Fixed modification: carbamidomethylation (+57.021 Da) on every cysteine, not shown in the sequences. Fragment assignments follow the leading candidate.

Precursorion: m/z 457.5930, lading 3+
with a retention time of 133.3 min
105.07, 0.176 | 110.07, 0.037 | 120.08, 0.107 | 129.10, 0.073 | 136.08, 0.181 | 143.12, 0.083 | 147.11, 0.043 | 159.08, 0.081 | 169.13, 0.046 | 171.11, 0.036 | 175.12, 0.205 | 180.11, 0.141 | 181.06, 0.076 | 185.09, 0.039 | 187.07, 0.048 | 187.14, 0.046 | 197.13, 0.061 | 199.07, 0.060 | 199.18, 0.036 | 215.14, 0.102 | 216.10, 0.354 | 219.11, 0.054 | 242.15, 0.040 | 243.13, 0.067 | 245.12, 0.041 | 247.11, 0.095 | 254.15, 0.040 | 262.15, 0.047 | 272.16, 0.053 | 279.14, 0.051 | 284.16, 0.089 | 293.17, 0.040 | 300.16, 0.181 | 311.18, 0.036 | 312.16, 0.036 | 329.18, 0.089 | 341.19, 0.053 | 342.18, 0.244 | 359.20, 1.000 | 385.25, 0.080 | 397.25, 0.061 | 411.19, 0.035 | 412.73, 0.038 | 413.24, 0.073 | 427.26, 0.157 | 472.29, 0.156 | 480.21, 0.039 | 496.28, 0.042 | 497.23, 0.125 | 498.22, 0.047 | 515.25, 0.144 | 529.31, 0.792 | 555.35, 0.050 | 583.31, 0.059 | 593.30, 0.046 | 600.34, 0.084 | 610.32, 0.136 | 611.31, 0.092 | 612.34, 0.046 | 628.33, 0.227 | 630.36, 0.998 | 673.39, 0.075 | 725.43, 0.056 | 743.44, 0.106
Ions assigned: y1 +R at 175.12, y2 +S at 262.15, y3 +P at 359.20, y3(2+) at 180.11, y4 +L at 472.29, y5 +G at 529.31, y6 +T at 630.36, y7 +I at 743.44, b2 +SQ at 216.10, b3 +I at 329.18, b5 +EG at 515.25, b6 +L at 628.33, y2-NH3 at 245.12, y3-NH3 at 342.18, y7-H2O at 725.43, b2-NH3 at 199.07, b3-H2O at 311.18, b3-NH3 at 312.16, b5-H2O at 497.23, b5-NH3 at 498.22, b6-H2O at 610.32, b6-NH3 at 611.31, a6 at 600.34, internal GL-CO at 143.12, internal TG at 159.08, internal GL at 171.11, internal PS at 185.09, internal EG at 187.07, internal IT-CO at 187.14, internal IT-H2O at 197.13, internal IT at 215.14, internal QI at 242.15, internal IE at 243.13, internal ITG-H2O at 254.15, internal ITG at 272.16, internal IEG at 300.16, internal GLIT at 385.25, internal IEGL at 413.24
Proposed peptide: SQIEGLITGLPSR, 99%
Modifications: none
Formula: C59H103N17O20
Mass error: +0.5 ppm
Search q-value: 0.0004
Organism: Gallus gallus

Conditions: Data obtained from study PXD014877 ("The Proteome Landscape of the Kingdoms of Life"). A survey of the proteomes of about 100 taxonomically diverse organisms from all kingdoms of life (bacteria, archaea, protists, fungi, plants, animals), measured with one standardized workflow using a microstructured chromatography column. Eukaryotic digests were split into 8 high-pH reversed-phase fractions, while prokaryotes were measured as single runs. The data are used to compare proteome composition across species and to train peptide property prediction. Sample conditions: organism: Gallus gallus; fraction: high-pH fraction 7. enzyme=trypsin. For these measurements the instrument was Q Exactive and fragmentation was done by HCD.